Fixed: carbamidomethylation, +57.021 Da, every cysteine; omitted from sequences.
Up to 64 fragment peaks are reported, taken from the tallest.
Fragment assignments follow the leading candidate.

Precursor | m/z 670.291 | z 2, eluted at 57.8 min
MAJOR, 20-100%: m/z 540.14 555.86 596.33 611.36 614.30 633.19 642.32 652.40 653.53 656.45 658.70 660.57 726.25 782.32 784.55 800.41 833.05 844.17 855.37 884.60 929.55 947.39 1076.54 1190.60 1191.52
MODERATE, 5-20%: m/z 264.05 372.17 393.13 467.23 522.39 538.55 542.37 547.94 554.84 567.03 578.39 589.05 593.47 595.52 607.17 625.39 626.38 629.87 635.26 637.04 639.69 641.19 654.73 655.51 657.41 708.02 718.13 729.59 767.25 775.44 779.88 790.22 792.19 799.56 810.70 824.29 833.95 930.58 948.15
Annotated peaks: 264.05 (y2 +NM) | 393.13 (y3 +E) | 540.14 (y4 +F) | 611.36 (y5 +A) | 726.25 (y6 +D) | 855.37 (y7 +E) | 372.17 (b3 +EIE) | 614.30 (b5 +LE) | 800.41 (b7 +DA) | 947.39 (b8 +F) | 1076.54 (b9 +E) | 1190.60 (b10 +N) | 467.23 (b4-H2O) | 596.33 (b5-H2O) | 929.55 (b8-H2O) | 930.58 (b8-H2O M+1)
First choice: EIELEDAFENM
Estimated probability: 99%
Lower-ranked matches: none
Molecular formula: C57H86N12O23S | Intensity explained: 40% | Measured neutral mass: 1338.567 Da | Order not shown by the fragments: E1-E3

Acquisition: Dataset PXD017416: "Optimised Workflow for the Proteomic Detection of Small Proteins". Sample organism: Bacillus subtilis subsp. subtilis str. 168. Recorded for this sample: strain: 168 trp+; material: cells (intracellular proteins); extract: Lys-C digest; method: LTQ Orbitrap Elite, CID. Fragmentation method: CID. MS2 resolution: low (0.5 m/z tolerance).